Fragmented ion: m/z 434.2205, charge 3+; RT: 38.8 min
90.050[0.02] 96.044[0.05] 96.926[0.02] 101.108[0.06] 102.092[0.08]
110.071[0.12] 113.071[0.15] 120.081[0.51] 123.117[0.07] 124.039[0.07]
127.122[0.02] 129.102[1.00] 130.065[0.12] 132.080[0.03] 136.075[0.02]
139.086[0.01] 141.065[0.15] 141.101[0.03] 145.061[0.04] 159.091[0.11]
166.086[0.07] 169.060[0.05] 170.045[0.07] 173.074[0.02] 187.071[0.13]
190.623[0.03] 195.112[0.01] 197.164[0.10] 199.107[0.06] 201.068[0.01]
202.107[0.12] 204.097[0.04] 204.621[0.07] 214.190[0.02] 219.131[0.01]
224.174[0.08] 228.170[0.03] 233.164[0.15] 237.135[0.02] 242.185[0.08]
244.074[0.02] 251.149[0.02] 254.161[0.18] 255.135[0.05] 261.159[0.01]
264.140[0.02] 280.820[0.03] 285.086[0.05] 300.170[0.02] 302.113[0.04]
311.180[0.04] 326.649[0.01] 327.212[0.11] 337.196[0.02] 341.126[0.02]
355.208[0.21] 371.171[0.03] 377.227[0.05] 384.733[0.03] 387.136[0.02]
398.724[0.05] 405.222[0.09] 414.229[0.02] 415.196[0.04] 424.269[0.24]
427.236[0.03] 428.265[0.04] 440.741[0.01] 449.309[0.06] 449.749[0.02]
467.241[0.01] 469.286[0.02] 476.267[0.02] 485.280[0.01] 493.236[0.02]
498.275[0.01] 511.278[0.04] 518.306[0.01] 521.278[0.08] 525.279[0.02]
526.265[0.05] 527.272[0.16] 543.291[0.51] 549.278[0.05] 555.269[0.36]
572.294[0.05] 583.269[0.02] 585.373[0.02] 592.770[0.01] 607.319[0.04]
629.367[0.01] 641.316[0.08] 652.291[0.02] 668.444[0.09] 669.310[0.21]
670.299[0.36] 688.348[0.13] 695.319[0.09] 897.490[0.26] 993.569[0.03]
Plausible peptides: {"KLWDPRTPCNA": "almost certain"}
Modifications: none | Elemental formula: C57H89N17O16S | Theoretical neutral mass: 1299.6394 Da | Precursor error: +0.2 ppm | Bonds covered: 6 of 10 | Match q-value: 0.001 | Protein match: Mitotic checkpoint protein BUB3 (BUB3, O43684) | Protein positions: 121-131 | Taxon: Homo sapiens | Stretches of unproven order: K1-L2, P5-R6, P8-C9, N10-A11
Identified fragments:
204.097  y2+
242.185  b2+
428.265  b3+
543.291  b4+
398.724  b6++
897.490  b7+
549.278  b9++
187.071  y2-NH3+
387.136  y4-NH3+
371.171  y7-NH3++
224.174  b2-H2O+
525.279  b4-H2O+
526.265  b4-NH3+
101.108  a1+
214.190  a2+
159.091  W immonium

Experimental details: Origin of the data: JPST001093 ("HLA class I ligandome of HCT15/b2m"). This sample is of Homo sapiens origin. No protease digestion was performed before the peptides were measured. Data were collected on Q Exactive.